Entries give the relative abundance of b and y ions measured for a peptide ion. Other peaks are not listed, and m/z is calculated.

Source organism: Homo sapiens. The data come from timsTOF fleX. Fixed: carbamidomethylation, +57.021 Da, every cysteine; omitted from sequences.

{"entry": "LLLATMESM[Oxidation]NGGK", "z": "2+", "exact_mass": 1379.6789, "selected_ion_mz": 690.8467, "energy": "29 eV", "mz": [227.175, 340.259, 375.199, 411.297, 512.344, 522.234, 609.266, 643.385, 738.309, 772.427, 859.459, 869.349, 970.397, 1041.434, 1120.538, 1154.518], "intensity": [37, 36, 69, 44, 43, 49, 43, 69, 52, 33, 41, 100, 96, 21, 26, 21], "label": ["b2", "b3", "y4", "b4", "b5", "y5", "y6", "b6", "y7", "b7", "b8", "y8", "y9", "y10", "b10", "y11"]}

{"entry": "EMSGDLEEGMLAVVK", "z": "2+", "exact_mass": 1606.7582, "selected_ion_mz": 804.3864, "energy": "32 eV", "mz": [246.181, 261.090, 345.250, 416.287, 520.171, 633.255, 660.411, 717.433, 762.297, 846.475, 891.340, 948.362, 975.518, 1079.402, 1260.650], "intensity": [56, 80, 100, 70, 45, 90, 56, 86, 62, 14, 64, 68, 69, 43, 84], "label": ["y2", "b2", "y3", "y4", "b5", "b6", "y6", "y7", "b7", "y8", "b8", "b9", "y9", "b10", "y12"]}

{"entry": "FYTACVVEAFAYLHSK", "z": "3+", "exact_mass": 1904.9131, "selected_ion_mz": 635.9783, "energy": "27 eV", "mz": [311.139, 359.698, 371.204, 412.187, 484.288, 533.272, 582.806, 647.351, 712.356, 718.388, 742.323, 747.874, 798.398, 841.391, 865.457, 879.930, 880.411, 936.494, 1041.471, 1065.536, 1164.605, 1263.673], "intensity": [52, 73, 32, 33, 25, 33, 33, 25, 100, 18, 38, 58, 41, 27, 15, 66, 59, 46, 51, 39, 30, 34], "label": ["b2", "y6++", "y3", "b3", "y4", "y9++", "y10++", "y5", "y12++", "y6", "b6", "y13++", "y14++", "b7", "y7", "y15++", "b15++", "y8", "b9", "y9", "y10", "y11"]}

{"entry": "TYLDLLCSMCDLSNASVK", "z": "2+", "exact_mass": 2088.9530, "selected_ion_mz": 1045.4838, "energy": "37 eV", "mz": [333.213, 378.202, 493.229, 518.293, 605.325, 606.313, 719.397, 833.436, 879.428, 966.460, 993.467, 1211.539, 1371.570, 1372.558], "intensity": [42, 42, 67, 31, 39, 100, 42, 50, 47, 28, 48, 20, 36, 30], "label": ["y3", "b3", "b4", "y5", "y6", "b5", "b6", "y8", "b7", "b8", "y9", "y11", "y12", "b11"]}

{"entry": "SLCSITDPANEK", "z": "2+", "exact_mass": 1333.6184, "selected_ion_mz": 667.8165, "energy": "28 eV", "mz": [276.155, 361.154, 390.198, 448.186, 558.288, 561.270, 662.318, 673.315, 774.363, 777.345, 887.447, 945.435, 974.479, 1134.510], "intensity": [39, 29, 32, 14, 34, 25, 28, 23, 100, 24, 20, 9, 34, 5], "label": ["y2", "b3", "y3", "b4", "y5", "b5", "b6", "y6", "y7", "b7", "y8", "b9", "y9", "y10"]}

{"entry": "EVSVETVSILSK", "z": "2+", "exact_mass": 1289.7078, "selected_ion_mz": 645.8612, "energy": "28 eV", "mz": [415.219, 547.345, 744.377, 747.461, 831.409, 876.504, 975.572, 1062.604], "intensity": [84, 49, 100, 34, 39, 74, 26, 62], "label": ["b4", "y5", "b7", "y7", "b8", "y8", "y9", "y10"]}

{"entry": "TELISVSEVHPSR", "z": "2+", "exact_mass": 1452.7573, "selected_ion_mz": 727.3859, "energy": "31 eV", "mz": [231.098, 344.182, 359.204, 457.266, 496.263, 544.298, 595.331, 643.366, 724.374, 730.398, 811.406, 859.441, 910.474, 958.509, 997.506, 1095.568, 1110.590, 1223.674, 1279.653], "intensity": [21, 46, 51, 27, 16, 26, 23, 21, 27, 18, 100, 11, 28, 13, 68, 24, 16, 10, 9], "label": ["b2", "b3", "y3", "b4", "y4", "b5", "y5", "b6", "y6", "b7", "y7", "b8", "y8", "b9", "y9", "b10", "y10", "y11", "b12"]}

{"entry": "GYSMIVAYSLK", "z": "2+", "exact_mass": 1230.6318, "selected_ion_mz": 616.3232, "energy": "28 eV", "mz": [308.124, 347.229, 439.165, 510.292, 552.249, 581.329, 651.317, 680.398, 793.482, 885.417, 924.522, 1011.554], "intensity": [13, 44, 73, 51, 55, 46, 51, 100, 80, 42, 49, 29], "label": ["b3", "y3", "b4", "y4", "b5", "y5", "b6", "y6", "y7", "b8", "y8", "y9"]}

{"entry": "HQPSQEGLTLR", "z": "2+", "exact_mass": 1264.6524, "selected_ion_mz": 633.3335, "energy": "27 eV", "mz": [266.125, 816.457, 903.489, 1000.542, 1128.601], "intensity": [100, 30, 60, 68, 79], "label": ["b2", "y7", "y8", "y9", "y10"]}

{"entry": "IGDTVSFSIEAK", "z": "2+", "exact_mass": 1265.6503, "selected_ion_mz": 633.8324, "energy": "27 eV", "mz": [486.256, 573.288, 694.377, 781.409, 880.477, 981.525, 1096.552], "intensity": [65, 41, 53, 100, 75, 63, 33], "label": ["b5", "b6", "y6", "y7", "y8", "y9", "y10"]}

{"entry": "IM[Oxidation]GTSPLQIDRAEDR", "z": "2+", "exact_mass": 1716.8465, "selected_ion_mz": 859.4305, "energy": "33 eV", "mz": [419.188, 419.196, 646.327, 716.365, 844.423, 874.438, 1072.534, 1299.665, 1299.673], "intensity": [16, 23, 42, 43, 100, 18, 27, 46, 21], "label": ["y3", "b4", "y5", "b7", "b8", "y7", "b10", "y11", "b12"]}

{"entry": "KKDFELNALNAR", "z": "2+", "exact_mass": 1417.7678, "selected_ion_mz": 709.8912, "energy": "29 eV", "mz": [360.199, 372.224, 473.283, 519.293, 648.335, 658.363, 761.419, 771.447, 900.490, 1047.558, 1162.585, 1290.680], "intensity": [61, 58, 19, 81, 63, 39, 97, 100, 63, 9, 72, 61], "label": ["y3", "b3", "y4", "b4", "b5", "y6", "b6", "y7", "y8", "y9", "y10", "y11"]}

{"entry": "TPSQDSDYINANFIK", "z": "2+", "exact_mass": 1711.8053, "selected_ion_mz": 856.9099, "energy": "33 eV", "mz": [414.198, 529.225, 592.345, 706.388, 731.284, 819.472, 894.348, 982.536, 1097.563, 1184.595], "intensity": [69, 100, 58, 99, 94, 75, 60, 26, 52, 75], "label": ["b4", "b5", "y5", "y6", "b7", "y7", "b8", "y8", "y9", "y10"]}